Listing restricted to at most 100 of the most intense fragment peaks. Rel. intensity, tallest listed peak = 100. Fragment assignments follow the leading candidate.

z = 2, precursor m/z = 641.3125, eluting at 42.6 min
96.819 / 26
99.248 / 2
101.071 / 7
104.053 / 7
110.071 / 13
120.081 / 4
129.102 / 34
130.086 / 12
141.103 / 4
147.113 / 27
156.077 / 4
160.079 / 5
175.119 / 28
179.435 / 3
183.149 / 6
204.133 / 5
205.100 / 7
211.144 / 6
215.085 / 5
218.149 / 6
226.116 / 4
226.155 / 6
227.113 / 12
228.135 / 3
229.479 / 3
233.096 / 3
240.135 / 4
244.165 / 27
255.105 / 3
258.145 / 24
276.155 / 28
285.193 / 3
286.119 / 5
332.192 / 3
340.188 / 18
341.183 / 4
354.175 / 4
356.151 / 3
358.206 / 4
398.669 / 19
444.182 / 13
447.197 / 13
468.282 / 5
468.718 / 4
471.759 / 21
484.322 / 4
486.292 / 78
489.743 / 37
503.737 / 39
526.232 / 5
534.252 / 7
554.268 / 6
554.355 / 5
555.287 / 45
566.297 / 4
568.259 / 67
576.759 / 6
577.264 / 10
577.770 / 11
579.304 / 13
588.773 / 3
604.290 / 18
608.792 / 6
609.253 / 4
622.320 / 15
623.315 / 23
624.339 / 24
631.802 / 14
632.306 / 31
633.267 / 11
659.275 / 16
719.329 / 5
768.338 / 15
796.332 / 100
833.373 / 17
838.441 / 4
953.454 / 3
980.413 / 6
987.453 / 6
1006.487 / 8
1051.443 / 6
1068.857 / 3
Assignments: 147.11 = y1+, 276.16 = y2+, 486.29 = y4+, 838.44 = y7+, 555.29 = y9++, 444.18 = b3+, 659.28 = b5+, 796.33 = b6+, 398.67 = b6++, 447.20 = b7++, 503.74 = b8++, 568.26 = b9++, 129.10 = y1-H2O+, 130.09 = y1-NH3+, 258.15 = y2-H2O+, 468.28 = y4-H2O+, 768.34 = a6+, 632.31 = p-H2O++, 183.15 = int PI-CO, 211.14 = int PI, 340.19 = int PIE, 101.07 = immonium Q, 110.07 = immonium H
First choice: D(cam)RDSQHPIEK (prob. 50%); else (cam)-DRDSQHPIEK (prob. 35%)
Observed mass: 1280.610 Da

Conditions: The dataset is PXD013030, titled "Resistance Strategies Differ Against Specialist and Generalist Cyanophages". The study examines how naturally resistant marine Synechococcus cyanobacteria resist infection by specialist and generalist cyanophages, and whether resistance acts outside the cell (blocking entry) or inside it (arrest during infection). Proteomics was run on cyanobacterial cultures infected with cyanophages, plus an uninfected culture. Sample details: organism: Synechococcus; treatment: cyanophage infection. The proteins underwent trypsin digestion. Tandem mass spectra were obtained on Q Exactive by means of HCD fragmentation.